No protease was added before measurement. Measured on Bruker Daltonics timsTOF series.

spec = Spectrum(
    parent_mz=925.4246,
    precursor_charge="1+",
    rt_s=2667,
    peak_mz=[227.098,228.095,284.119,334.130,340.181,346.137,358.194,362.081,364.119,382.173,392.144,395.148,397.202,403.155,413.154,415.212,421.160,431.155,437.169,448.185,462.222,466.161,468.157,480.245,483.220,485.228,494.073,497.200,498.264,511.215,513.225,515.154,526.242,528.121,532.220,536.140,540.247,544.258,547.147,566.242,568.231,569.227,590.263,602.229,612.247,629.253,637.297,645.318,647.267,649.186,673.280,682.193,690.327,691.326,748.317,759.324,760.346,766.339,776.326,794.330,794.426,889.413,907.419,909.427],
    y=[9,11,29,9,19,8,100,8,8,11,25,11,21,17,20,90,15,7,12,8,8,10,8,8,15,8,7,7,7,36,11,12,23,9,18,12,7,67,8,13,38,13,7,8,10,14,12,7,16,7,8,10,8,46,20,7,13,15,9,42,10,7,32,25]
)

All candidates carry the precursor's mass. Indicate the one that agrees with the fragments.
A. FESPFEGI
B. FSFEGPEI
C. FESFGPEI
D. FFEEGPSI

(B)
A count of matched b and y ions gives 1 for A, 8 for B, 5 for C and 1 for D.

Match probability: 99%
Fragment annotation: 358.194 -> y3 | 415.212 -> y4 | 544.258 -> y5 | 691.326 -> y6 | 382.173 -> b3 | 511.215 -> b4 | 568.231 -> b5 | 794.330 -> b7 | 340.181 -> y3-18 | 397.202 -> y4-18 | 526.242 -> y5-18 | 760.346 -> y7-18 | 776.326 -> b7-18 | 483.220 -> a4 | 540.247 -> a5 | 766.339 -> a7 | 907.419 -> p-18 | 227.098 -> int. PE | 284.119 -> int. EGP | 569.227 -> b5 M+1